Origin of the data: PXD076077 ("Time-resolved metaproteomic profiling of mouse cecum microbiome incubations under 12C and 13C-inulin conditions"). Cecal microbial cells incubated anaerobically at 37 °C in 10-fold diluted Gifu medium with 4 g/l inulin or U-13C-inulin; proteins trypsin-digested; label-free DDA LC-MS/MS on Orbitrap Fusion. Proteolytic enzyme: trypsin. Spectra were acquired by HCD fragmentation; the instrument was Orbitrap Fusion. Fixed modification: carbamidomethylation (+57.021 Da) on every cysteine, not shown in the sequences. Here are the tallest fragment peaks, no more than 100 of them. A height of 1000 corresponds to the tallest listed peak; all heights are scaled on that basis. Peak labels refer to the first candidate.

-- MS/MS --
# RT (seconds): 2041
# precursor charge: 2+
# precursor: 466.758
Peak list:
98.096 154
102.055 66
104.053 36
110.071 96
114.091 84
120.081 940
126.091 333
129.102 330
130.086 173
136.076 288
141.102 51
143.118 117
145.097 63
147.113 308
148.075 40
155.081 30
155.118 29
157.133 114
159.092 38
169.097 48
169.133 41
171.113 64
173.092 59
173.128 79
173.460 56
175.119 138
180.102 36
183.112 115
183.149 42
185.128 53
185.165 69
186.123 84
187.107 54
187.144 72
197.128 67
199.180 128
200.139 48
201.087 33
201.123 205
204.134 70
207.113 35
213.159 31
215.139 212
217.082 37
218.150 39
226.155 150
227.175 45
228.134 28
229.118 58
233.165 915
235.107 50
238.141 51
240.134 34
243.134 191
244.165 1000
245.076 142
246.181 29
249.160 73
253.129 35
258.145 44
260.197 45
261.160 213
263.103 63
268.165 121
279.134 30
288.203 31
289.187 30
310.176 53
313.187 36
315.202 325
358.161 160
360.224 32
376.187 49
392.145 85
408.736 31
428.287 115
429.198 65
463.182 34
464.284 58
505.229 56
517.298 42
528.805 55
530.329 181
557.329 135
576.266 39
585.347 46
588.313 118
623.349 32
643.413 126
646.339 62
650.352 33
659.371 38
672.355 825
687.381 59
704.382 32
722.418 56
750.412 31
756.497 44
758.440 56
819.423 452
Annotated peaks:
imm. E: 102.055
imm. F: 120.081
y1-18: 129.102
y1-17: 130.086
int AP-28: 141.102
y1: 147.113
int IA-28: 157.133
int AP: 169.097
int IA: 185.128
int EI-28: 215.139
int DE-28: 217.082
y2-18: 226.155
a2: 233.165
int FD-28: 235.107
int EI: 243.134
y2: 244.165
int DE: 245.076
b2: 261.160
int FD: 263.103
y3: 315.202
int DEI: 358.161
b3: 376.187
int FDE: 392.145
y4: 428.287
int DEIA: 429.198
b4: 505.229
y5: 557.329
y6: 672.355
y7: 819.423
Assignment: IFDEIAPK - 50%; else LFDEIAPK - 50%